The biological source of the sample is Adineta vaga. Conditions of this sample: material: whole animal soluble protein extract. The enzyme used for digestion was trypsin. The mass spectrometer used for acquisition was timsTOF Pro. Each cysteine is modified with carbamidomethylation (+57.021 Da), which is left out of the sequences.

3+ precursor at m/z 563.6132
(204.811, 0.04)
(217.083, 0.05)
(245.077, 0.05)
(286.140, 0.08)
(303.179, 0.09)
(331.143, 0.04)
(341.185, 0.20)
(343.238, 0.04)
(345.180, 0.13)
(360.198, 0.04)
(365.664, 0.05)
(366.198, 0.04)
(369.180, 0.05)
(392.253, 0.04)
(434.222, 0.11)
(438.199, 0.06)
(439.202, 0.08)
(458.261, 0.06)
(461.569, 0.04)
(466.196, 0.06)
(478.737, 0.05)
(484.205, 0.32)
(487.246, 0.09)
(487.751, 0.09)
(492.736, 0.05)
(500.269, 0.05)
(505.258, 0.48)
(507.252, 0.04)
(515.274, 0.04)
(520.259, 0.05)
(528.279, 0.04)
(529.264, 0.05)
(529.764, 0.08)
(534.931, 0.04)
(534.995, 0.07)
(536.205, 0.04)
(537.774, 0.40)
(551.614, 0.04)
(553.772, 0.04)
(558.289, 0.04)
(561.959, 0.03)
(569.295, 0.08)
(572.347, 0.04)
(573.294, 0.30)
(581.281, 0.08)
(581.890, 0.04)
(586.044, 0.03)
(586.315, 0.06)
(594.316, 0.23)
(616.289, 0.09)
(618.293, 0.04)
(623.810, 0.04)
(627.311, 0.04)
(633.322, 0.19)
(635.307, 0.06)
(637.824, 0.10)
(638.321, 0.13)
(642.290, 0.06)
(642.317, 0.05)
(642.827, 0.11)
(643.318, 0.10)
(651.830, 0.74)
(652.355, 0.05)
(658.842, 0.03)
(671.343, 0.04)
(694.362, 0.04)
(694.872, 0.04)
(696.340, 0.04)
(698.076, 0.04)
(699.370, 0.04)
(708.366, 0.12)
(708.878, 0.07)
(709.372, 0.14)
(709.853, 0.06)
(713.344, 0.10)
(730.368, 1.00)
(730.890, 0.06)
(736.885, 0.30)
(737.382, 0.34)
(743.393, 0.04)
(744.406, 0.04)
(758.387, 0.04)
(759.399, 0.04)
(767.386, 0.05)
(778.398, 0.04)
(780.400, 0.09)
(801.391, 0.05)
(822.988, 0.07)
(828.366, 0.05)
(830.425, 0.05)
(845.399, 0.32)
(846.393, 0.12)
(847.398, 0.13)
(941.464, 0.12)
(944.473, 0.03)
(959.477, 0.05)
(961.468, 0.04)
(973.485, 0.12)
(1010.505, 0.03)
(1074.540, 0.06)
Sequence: ESGIDITKDPQAMQR
Certainty: 0.50
Close rivals: ESGLDITKDPQAMQR (prob. 0.50)
Fragment ions for the leading candidate: b2 217.083, int. GID 286.140, y2 303.179, int. QAM 331.143, int. KDP 341.185, int. ITK 343.238, int. TKD 345.180, b4-H2O 369.180, y3 434.222, int. DITK 458.261, y8-NH3++ 478.737, b5-H2O 484.205, y8++ 487.246, y8++ isotope 487.751, y4 505.258, b10-NH3++ 520.259, y9-NH3++ 529.264, y9++ 537.774, y10++ 594.316, y5-NH3 616.289, y5 633.322, y11-H2O++ 642.827, y11-NH3++ 643.318, y11++ 651.830, y12-H2O++ 699.370, y12++ 708.366, y6-NH3 713.344, y6 730.368, y13++ 736.885, y13++ isotope 737.382, y14++ 780.400, y7-NH3 828.366, y7 845.399, b9-H2O 941.464, b9 959.477, y8 973.485, y9 1074.540